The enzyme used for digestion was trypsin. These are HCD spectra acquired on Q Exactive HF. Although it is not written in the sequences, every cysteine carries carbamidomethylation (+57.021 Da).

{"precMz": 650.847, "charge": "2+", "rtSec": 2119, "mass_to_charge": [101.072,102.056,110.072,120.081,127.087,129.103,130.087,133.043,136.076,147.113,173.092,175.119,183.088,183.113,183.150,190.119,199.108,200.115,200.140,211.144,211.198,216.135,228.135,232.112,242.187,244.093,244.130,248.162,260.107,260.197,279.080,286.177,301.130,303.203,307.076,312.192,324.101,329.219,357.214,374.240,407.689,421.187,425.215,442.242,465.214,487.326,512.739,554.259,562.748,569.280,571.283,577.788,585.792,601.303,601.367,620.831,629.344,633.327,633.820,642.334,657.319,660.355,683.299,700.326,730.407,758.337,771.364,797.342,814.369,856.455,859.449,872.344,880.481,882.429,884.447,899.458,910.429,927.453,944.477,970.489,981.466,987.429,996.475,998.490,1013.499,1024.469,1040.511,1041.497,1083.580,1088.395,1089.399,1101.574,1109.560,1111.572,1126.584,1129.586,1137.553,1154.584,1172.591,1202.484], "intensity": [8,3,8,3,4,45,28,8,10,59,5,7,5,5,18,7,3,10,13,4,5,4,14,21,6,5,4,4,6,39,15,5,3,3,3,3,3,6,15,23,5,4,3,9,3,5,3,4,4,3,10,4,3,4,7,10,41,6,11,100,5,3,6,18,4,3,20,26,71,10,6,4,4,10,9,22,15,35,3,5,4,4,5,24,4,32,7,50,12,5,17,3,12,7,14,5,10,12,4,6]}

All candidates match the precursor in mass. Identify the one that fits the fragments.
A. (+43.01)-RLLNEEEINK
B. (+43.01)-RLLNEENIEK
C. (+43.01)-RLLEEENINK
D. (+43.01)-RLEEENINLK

Answer: D ((+43.01)-RLEEENINLK).

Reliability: fairly high, 90%
Peaks accounted for: 102.056 imm(E), 129.103 y1-H2O, 130.087 y1-NH3, 147.113 y1, 200.115 b1, 200.140 internal-NI-CO, 228.135 internal-NI, 242.187 y2-H2O, 244.093 internal-EN, 260.197 y2, 357.214 y3-NH3, 374.240 y3, 407.689 b6^2, 425.215 b3-NH3, 442.242 b3, 487.326 y4, 512.739 b8-NH3^2, 554.259 b4-NH3, 569.280 b9-NH3^2, 571.283 b4, 601.367 y5, 642.334 precursor-NH3^2, 683.299 b5-NH3, 700.326 b5, 730.407 y6, 797.342 b6-NH3, 814.369 b6, 859.449 y7, 899.458 a7, 910.429 b7-NH3, 927.453 b7, 970.489 y8-H2O, 1013.499 a8, 1024.469 b8-NH3, 1041.497 b8, 1101.574 y9, 1126.584 a9, 1137.553 b9-NH3, 1154.584 b9